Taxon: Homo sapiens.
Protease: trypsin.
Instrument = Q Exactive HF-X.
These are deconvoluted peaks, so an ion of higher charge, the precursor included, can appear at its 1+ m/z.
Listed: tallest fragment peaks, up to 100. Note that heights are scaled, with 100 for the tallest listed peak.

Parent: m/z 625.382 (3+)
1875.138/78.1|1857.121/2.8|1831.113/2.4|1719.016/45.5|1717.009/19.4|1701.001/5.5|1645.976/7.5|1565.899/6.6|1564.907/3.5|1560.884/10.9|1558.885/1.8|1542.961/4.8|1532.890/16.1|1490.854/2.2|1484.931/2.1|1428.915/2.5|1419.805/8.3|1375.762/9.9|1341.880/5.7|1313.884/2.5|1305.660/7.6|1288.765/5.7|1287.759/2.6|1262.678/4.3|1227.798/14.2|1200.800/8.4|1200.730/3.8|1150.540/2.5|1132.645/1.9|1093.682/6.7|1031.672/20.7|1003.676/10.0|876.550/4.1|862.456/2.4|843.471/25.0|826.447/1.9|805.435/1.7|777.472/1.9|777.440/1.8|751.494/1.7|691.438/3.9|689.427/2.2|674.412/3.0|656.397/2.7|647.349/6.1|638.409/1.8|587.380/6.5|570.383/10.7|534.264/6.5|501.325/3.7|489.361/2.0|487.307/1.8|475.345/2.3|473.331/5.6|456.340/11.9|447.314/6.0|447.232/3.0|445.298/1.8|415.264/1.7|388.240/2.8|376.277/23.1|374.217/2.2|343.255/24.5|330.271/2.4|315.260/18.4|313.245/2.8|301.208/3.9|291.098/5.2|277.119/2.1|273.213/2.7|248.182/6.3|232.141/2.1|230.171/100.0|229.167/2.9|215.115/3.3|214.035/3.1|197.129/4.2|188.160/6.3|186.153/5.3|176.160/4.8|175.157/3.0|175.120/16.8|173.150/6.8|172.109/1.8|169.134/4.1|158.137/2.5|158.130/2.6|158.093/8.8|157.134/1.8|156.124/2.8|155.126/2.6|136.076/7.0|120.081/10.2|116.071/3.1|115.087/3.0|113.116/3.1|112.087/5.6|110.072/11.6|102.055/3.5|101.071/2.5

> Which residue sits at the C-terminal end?
Arginine, i.e. R.

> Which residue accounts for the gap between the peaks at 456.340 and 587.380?
Peak-to-peak difference 131.040; matches methionine (M), residue mass 131.040.

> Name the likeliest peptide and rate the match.
[TMT6plex]-ILMSK[TMT6plex]PVLSGGTGR
Confidence: 0.99
Other candidates: none

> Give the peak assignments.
{"230.171": "tag ion", "843.471": "y9", "343.255": "b1", "1031.672": "b5", "315.260": "a1", "175.120": "y1", "1227.798": "b7", "456.340": "b2", "1003.676": "a5", "158.093": "y1-NH3", "534.264": "y6", "587.380": "b3", "647.349": "y7", "112.087": "imm R-NH3", "1200.730": "y10", "215.115": "y2-NH3", "447.232": "y5", "674.412": "b4", "656.397": "b4-H2O", "1287.759": "y11", "689.427": "int. LMSK[TMT6plex]", "232.141": "y2", "1484.931": "b10", "826.447": "y9-NH3"}

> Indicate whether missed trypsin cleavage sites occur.
None were missed.

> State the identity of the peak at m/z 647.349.
m/z 647.349 corresponds to y7, i.e. the last 7 residues (LSGGTGR), charge 1+.

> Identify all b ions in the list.
b1, b2, b3, b4, b5, b7 and b10.

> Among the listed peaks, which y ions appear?
y1, y2, y5, y6, y7, y9, y10 and y11.